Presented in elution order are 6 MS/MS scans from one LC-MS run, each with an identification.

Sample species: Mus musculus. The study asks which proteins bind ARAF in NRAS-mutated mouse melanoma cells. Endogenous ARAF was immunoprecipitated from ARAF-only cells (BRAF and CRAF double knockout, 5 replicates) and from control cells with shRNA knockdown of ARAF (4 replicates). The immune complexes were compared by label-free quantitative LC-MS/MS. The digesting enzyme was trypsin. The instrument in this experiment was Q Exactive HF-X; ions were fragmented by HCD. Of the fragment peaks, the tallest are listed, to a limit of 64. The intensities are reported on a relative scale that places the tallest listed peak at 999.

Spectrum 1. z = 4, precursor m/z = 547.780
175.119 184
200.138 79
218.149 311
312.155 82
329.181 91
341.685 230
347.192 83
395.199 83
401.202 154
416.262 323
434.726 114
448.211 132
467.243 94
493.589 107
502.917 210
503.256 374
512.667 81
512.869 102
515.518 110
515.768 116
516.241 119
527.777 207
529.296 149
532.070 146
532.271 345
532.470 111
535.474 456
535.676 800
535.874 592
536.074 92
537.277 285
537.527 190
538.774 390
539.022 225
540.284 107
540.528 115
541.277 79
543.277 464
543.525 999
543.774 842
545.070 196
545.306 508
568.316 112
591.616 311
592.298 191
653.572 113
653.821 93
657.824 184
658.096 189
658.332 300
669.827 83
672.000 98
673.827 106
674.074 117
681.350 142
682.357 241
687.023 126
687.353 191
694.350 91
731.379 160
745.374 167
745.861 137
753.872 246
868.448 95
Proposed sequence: [+42.0106]-SSGAGSRRPREPPEHELQR (prob. 0.90)
Share of listed intensity explained: 46%; Cleavages seen: 8 of 18; Measured neutral mass: 2187.091 Da; Order not fixed by the main ion series: S2-R8, P9-R10, P12-E14, L17-Q18
Identified fragments: y1 = 175.119, y3 = 416.262, y4 = 545.306, y5 = 682.357, y5(2+) = 341.685, y8(2+) = 503.256, y11(2+) = 694.350, y18(3+) = 687.023, y18(4+) = 515.518, b8(2+) = 401.202, b10(2+) = 527.777, b11(2+) = 592.298, b11(3+) = 395.199, b14(2+) = 753.872, b14(3+) = 502.917, b16(3+) = 591.616, b18(3+) = 672.000, b14-17(2+) = 745.374, parent-18(4+) = 543.277, parent-17(4+) = 543.525, y18(4+) M+1 = 515.768, parent-17(4+) M+1 = 543.774, y18(3+) M+1 = 687.353

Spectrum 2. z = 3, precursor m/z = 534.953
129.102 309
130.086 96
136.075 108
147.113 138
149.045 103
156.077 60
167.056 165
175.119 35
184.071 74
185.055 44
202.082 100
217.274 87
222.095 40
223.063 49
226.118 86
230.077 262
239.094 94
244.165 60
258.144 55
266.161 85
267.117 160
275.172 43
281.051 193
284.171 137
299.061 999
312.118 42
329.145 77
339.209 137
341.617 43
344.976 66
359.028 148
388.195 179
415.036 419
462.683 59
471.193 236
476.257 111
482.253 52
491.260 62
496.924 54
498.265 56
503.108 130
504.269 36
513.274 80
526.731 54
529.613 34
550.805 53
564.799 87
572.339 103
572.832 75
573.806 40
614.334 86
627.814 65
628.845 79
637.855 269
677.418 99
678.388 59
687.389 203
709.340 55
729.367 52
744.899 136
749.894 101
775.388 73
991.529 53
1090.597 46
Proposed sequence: NDVMIRKEAYVHK (prob. 0.99)
Share of listed intensity explained: 31%; Cleavages seen: 7 of 12; Measured neutral mass: 1601.837 Da; Order not fixed by the main ion series: I5-R6, K7-V11
Identified fragments: y1 = 147.113, y2 = 284.171, y9(2+) = 572.339, y10(2+) = 637.855, y11(2+) = 687.389, y12(2+) = 744.899, b2 = 230.077, b3 = 329.145, b6 = 729.367, y1-18 = 129.102, y1-17 = 130.086, y2-18 = 266.161, y10-18(2+) = 628.845, y11-18(2+) = 678.388, b3-17 = 312.118, a2 = 202.082, immonium Y = 136.075

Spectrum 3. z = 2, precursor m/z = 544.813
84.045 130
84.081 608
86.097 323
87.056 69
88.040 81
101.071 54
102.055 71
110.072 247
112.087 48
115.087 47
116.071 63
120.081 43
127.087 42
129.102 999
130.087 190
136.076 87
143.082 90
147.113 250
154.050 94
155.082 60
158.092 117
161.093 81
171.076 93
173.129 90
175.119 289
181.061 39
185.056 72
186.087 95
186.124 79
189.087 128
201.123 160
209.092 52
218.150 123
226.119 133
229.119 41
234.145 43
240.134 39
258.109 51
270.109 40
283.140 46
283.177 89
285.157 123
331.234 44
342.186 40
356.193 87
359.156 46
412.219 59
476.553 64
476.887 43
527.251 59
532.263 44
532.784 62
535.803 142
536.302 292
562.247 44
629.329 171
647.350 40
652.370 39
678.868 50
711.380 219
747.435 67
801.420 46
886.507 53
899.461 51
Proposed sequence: NARATLSSIR (prob. 0.90)
Share of listed intensity explained: 21%; Cleavages seen: 4 of 9; Measured neutral mass: 1087.611 Da; Order not fixed by the main ion series: N1-A2, A4-S8
Identified fragments: y1 = 175.119, y7 = 747.435, b2 = 186.087, b3 = 342.186, b8 = 801.420, y8-17 = 886.507, a1 = 87.056, a2 = 158.092, parent-18(2+) = 535.803, parent-17(2+) = 536.302, immonium L/I = 86.097, immonium R-17 = 112.087

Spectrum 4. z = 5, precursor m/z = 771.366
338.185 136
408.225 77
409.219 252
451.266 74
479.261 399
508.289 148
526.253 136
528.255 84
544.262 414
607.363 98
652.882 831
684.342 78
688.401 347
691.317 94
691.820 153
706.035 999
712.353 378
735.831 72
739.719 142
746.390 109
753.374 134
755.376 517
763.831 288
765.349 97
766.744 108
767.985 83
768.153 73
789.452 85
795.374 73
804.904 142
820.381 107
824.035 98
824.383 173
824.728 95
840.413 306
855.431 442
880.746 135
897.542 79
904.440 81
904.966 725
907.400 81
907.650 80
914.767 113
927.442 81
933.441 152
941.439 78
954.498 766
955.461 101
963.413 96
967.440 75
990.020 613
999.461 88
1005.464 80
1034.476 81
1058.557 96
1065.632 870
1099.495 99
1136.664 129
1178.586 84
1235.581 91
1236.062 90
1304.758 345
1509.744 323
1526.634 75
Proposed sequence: RGWGSPAQNTGTGLSSVEWNKLPSNQHSNDSANGNGK (prob. 0.90)
Share of listed intensity explained: 19%; Cleavages seen: 11 of 36; Measured neutral mass: 3851.794 Da; Order not fixed by the main ion series: R1-S5, P6-A7, N9-T10, G11-T12, G13-L14, S15-E18, N20-K21, P23-H27, S28-K37
Identified fragments: y10 = 963.413, y15 = 1526.634, y15(2+) = 763.831, y16(2+) = 820.381, y18(2+) = 941.439, y19(2+) = 1034.476, y23(2+) = 1235.581, y23(3+) = 824.035, y25(3+) = 880.746, y27(3+) = 933.441, b5 = 544.262, b7 = 712.353, b8 = 840.413, b10(2+) = 528.255, b5-18 = 526.253

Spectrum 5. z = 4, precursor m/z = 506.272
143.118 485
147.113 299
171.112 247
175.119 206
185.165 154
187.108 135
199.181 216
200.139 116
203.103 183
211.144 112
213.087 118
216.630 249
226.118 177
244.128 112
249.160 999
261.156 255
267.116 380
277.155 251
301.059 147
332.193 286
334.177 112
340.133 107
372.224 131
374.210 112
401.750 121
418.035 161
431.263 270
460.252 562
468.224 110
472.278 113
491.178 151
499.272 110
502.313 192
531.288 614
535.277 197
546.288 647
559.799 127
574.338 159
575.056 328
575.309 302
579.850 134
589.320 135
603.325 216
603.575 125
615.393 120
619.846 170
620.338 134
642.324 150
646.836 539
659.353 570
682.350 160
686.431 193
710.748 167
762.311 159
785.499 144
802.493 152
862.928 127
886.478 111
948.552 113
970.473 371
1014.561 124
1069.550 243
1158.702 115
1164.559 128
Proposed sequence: KAYVRLAPDYDALDVANK (prob. 0.99)
Share of listed intensity explained: 24%; Cleavages seen: 10 of 17; Measured neutral mass: 2021.059 Da; Order not fixed by the main ion series: K1-A2, Y3-A7, P8-Y10
Identified fragments: y1 = 147.113, y2 = 261.156, y3 = 332.193, y4 = 431.263, y5 = 546.288, b2 = 200.139, b7 = 802.493, b7(2+) = 401.750, b10(2+) = 589.320, b11(2+) = 646.836, b12(2+) = 682.350, y2-17 = 244.128, b9-17(2+) = 499.272, int. AYV = 334.177, int. PDYD = 491.178

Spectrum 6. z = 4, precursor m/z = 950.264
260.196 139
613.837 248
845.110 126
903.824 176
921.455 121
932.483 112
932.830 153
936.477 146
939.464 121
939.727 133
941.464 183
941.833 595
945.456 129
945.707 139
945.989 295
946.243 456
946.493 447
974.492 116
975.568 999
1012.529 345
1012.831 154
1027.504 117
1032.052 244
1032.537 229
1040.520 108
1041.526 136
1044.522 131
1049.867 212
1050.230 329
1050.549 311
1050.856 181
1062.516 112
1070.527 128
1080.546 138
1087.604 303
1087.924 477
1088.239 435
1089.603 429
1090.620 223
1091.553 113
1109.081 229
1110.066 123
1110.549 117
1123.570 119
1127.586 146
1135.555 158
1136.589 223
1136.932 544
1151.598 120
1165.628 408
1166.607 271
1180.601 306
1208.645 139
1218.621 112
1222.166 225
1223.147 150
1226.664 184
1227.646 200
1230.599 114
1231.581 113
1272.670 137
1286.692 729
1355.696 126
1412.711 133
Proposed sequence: LVLEGRVGEAIETTQRFYPGLLEHNPNLLFMLK (prob. 0.90)
Share of listed intensity explained: 39%; Cleavages seen: 10 of 32; Measured neutral mass: 3797.027 Da; Order not fixed by the main ion series: L1-Y18, P19-G20, P26-L29, L32-K33
Identified fragments: y2 = 260.196, y8 = 975.568, y9 = 1089.603, y10 = 1226.664, y10(2+) = 613.837, y11 = 1355.696, b18(2+) = 1032.052, b20(2+) = 1109.081, b21(2+) = 1165.628, b22(2+) = 1222.166, b23(2+) = 1286.692, b24(3+) = 903.824, b25(3+) = 941.833, b29(3+) = 1087.604, b30(3+) = 1136.589, b30(3+) M+1 = 1136.932